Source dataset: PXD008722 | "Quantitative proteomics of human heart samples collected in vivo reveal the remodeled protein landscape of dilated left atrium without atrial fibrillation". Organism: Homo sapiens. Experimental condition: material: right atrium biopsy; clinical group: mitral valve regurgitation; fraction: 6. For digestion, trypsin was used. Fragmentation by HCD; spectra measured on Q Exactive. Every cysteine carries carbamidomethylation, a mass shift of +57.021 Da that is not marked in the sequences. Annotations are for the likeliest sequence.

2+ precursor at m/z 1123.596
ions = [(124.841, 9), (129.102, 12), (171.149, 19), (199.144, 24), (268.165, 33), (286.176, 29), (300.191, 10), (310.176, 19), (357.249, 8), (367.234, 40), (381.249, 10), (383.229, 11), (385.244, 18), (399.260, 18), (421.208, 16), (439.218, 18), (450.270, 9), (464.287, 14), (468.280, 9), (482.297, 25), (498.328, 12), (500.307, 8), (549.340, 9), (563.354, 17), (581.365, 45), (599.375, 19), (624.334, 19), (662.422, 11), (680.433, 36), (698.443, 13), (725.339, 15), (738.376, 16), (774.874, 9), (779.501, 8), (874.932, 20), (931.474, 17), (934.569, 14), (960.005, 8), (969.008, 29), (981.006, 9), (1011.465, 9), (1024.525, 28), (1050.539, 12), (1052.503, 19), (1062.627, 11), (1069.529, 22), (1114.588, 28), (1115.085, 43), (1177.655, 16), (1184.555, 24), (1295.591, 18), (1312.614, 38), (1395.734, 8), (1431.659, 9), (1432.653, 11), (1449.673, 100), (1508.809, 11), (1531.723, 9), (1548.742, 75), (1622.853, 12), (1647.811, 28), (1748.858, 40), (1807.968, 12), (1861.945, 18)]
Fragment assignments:
ion	m/z
y2 +YK	310.176
y3 +E	439.218
y5 +GK	624.334
y6 +N	738.376
y8 +W(diox)L	1069.529
y9 +D	1184.555
y10 +Q	1312.614
y11 +H	1449.673
y11++	725.339
y12 +V	1548.742
y12++	774.874
y13 +V	1647.811
y14 +T	1748.858
y14++	874.932
y15 +L	1861.945
y15++	931.474
y16++ +V	981.006
y17++ +S	1024.525
b2 +VV	199.144
b3 +S	286.176
b4 +V	385.244
b5 +L	498.328
b6 +T	599.375
b7 +V	698.443
b9 +VH	934.569
b10 +Q	1062.627
b11 +D	1177.655
b12 +W(diox)	1395.734
b13 +L	1508.809
b14 +N	1622.853
b16 +GK	1807.968
b17++ +E	969.008
b18++ +Y	1050.539
y1-H2O	129.102
y3-H2O	421.208
y8-NH3	1052.503
y10-NH3	1295.591
y11-H2O	1431.659
y11-NH3	1432.653
y12-NH3	1531.723
b3-H2O	268.165
b4-H2O	367.234
b6-H2O	581.365
b7-H2O	680.433
b8-H2O	779.501
b17-H2O++	960.005
a2	171.149
a4	357.249
precursor-H2O++	1114.588
precursor-NH3++	1115.085
SVL internal	300.191
VSVL internal	399.260
Assignment: VVSVLTVVHQDW(diox)LNGKEYK (90%)
Elemental formula: C102H160N26O31 | Calculated mass: 2245.1743 Da | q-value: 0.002 | Source protein: Immunoglobulin heavy constant gamma 2 (IGHG2, P01859) | Protein positions: 181-199 | Protein's organism: Homo sapiens